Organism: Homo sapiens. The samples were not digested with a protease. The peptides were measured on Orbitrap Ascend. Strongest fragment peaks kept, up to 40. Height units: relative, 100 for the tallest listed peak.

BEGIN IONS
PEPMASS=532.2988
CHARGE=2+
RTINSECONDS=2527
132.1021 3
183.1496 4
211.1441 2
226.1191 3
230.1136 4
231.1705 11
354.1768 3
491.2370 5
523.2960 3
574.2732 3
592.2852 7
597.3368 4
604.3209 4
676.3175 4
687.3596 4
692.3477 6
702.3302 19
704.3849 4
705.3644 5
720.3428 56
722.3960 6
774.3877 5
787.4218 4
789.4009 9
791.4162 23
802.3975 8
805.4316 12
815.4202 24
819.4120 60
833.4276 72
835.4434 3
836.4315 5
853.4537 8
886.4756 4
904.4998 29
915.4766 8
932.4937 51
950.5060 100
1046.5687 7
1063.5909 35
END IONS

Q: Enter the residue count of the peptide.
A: The peptide is 9 residues long.

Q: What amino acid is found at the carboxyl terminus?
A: Leucine or isoleucine, L/I.

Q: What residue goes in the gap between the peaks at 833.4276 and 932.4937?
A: Measured gap 99.0661 versus residue mass 99.0684: a match to valine (V).

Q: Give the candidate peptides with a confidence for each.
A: IPQQHTQVL
Assignment confidence: very strong

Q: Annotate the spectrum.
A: {"132.1021": "y1", "183.1496": "a2", "211.1441": "b2", "226.1191": "internal PQ", "230.1136": "internal TQ", "231.1705": "y2", "354.1768": "internal PQQ", "491.2370": "internal PQQH", "523.2960": "parent-H2O^2", "592.2852": "internal PQQHT", "597.3368": "y5", "604.3209": "b5", "687.3596": "b6-H2O", "705.3644": "b6", "720.3428": "internal PQQHTQ", "805.4316": "a7", "815.4202": "b7-H2O", "833.4276": "b7", "835.4434": "y7-H2O", "836.4315": "y7-NH3", "853.4537": "y7", "904.4998": "a8", "915.4766": "b8-NH3", "932.4937": "b8", "950.5060": "y8", "1063.5909": "parent"}

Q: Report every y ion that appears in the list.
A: y1, y2, y5, y7 and y8.

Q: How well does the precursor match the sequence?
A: Error in ppm: +0.8 (calculated m/z 532.2984).

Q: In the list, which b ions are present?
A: b2, b5, b6, b7 and b8.